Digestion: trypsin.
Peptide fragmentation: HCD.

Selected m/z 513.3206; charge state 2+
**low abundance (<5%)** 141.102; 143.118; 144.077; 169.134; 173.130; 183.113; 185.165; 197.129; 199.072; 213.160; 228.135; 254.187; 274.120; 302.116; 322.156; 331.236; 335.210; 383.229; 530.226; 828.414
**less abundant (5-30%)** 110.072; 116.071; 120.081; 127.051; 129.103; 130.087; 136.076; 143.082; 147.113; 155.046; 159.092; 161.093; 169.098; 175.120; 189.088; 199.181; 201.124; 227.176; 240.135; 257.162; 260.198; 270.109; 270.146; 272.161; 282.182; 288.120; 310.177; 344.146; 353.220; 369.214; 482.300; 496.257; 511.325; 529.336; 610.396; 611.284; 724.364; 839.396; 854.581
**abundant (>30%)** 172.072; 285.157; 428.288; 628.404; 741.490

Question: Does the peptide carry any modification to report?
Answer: No, none.

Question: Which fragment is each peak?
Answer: y(1) +K = 147.113; y(2) +I = 260.198; y(3) +A = 331.236; y(4) +P = 428.288; y(5) +T = 529.336; y(6) +V = 628.404; y(7) +I = 741.490; y(8) +L = 854.581; b(2) +GN = 172.072; b(3) +L = 285.157; y(1)-H2O = 129.103; y(1)-NH3 = 130.087; y(5)-H2O = 511.325; y(6)-H2O = 610.396; b(2)-NH3 = 155.046; a(2) = 144.077; a(3) = 257.162; PA-CO internal = 141.102; PA internal = 169.098; VT-CO internal = 173.130; VT-H2O internal = 183.113; IV-CO internal = 185.165; LI-CO internal = 199.181; VT internal = 201.124; IV internal = 213.160; LI internal = 227.176; NL internal = 228.135; TPA internal = 270.146; PAI internal = 282.182; VTPA internal = 369.214; TPAI internal = 383.229

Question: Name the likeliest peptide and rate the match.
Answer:
  GNLIVTPAIK: almost certain

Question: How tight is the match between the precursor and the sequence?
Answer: The theoretical value, m/z 513.3213, yields a relative error of -1.4 ppm.

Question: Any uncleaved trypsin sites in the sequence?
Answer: None were missed.

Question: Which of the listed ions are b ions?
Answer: b2 and b3.

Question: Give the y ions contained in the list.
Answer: y1, y2, y3, y4, y5, y6, y7 and y8.